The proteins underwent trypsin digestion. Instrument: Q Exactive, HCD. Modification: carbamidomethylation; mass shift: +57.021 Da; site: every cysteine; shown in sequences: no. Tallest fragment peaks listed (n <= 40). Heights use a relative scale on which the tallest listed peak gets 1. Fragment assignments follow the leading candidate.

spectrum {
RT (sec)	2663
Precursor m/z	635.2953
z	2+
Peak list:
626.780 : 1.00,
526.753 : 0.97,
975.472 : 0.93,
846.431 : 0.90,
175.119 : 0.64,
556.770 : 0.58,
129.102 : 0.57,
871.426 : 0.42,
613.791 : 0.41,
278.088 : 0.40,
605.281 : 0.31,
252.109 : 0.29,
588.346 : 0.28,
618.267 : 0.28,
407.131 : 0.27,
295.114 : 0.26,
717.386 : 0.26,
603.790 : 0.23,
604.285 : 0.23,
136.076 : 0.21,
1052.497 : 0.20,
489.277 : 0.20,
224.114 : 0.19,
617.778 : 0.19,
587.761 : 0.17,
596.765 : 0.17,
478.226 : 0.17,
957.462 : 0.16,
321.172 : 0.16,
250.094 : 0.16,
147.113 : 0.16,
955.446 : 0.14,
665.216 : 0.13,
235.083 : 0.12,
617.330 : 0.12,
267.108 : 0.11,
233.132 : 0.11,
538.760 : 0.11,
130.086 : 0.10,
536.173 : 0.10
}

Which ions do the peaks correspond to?
y1 +R at 175.12 | y4 +NSL at 489.28 | y5 +V at 588.35 | y6 +E at 717.39 | y7 +E at 846.43 | y8 +E at 975.47 | y9 2+ +H at 556.77 | b2 +(carb)-NH at 295.11 | y8-H2O at 957.46 | b2-NH3 at 278.09 | b3-NH3 at 407.13 | b4-NH3 at 536.17 | b5-NH3 at 665.22 | parent-NH3 2+ at 626.78 | int. HE at 267.11

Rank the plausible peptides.
(carb)-NHEEEVNSLR (85%)